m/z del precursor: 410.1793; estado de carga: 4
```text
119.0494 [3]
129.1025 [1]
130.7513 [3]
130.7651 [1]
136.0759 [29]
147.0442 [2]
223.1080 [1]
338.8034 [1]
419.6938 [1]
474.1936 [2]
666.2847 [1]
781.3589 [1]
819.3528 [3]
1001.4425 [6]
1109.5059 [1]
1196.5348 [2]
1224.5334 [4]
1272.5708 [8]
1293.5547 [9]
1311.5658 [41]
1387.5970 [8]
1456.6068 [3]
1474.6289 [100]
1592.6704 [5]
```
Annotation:
y6: 781.3589
y8: 1001.4425
y10: 1272.5708
y11: 1387.5970
y12: 1474.6289
b12: 1456.6068
a2: 223.1080
precursor^2: 819.3528
int SDRD: 474.1936
Y immonium: 136.0759
Top candidate: YSDRDGYGRDRDY - very likely, 85%; or YDSDRYRDGYRDG - long shot, 15%
Monoisotopic mass: 1636.6866 Da | Bonds covered: 6 of 12 | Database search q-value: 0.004 | Stretches of unproven order: R4-D5, G6-Y7, G8-D12

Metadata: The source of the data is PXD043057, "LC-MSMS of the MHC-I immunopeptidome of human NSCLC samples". Sample from Homo sapiens. Experimental condition: material: lung tumor tissue; clinical group: non-small cell lung carcinoma; extract: MHC class I immunoprecipitation (W6/32), eluted peptides. Protease treatment was omitted before the peptides were measured. Instrument | orbitrap.